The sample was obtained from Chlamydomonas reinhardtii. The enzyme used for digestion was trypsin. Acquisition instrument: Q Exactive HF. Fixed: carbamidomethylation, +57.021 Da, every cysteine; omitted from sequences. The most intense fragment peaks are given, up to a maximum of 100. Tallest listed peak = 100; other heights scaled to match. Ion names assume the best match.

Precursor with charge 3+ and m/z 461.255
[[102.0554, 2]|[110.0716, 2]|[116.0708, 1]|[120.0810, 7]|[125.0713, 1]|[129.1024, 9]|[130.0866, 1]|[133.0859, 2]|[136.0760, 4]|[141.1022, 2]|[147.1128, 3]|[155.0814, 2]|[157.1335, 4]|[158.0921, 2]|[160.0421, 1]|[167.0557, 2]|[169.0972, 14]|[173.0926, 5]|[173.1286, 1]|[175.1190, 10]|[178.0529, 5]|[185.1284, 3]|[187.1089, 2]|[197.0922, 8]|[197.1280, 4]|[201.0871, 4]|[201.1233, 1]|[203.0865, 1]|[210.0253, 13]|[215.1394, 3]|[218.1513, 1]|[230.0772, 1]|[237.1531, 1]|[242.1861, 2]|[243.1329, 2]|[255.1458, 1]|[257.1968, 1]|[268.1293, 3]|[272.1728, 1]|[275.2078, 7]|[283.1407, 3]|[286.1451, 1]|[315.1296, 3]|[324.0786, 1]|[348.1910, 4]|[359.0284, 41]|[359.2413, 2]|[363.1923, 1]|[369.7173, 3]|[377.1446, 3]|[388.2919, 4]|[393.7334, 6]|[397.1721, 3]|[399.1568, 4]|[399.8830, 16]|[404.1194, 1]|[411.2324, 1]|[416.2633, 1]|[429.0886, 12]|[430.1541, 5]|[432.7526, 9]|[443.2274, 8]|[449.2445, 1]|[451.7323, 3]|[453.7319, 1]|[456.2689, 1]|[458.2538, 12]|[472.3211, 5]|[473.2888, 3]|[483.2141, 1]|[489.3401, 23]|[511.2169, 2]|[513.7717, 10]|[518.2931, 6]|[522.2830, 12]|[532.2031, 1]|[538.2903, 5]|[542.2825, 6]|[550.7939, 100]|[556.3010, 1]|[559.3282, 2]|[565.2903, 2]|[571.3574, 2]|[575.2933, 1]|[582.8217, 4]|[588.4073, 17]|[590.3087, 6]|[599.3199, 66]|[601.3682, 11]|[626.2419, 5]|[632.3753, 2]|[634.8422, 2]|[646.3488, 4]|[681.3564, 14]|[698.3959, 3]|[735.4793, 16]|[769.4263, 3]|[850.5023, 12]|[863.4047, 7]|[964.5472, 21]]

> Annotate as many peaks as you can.
- 175.1190: y1
- 237.1531: y4²⁺
- 393.7334: y7²⁺
- 458.2538: y8²⁺
- 522.2830: y9²⁺
- 550.7939: y10²⁺
- 599.3199: y11²⁺
- 399.8830: y11³⁺
- 634.8422: y12²⁺
- 185.1284: b2
- 158.0921: y1-NH3
- 456.2689: y4-NH3
- 698.3959: y6-NH3
- 769.4263: y7-NH3
- 513.7717: y9-NH3²⁺
- 542.2825: y10-NH3²⁺
- 157.1335: a2
- 283.1407: internal-PGQ
- 315.1296: internal-GQE
- 102.0554: immonium E

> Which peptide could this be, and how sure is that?
* LAPGQEALEAARR	99%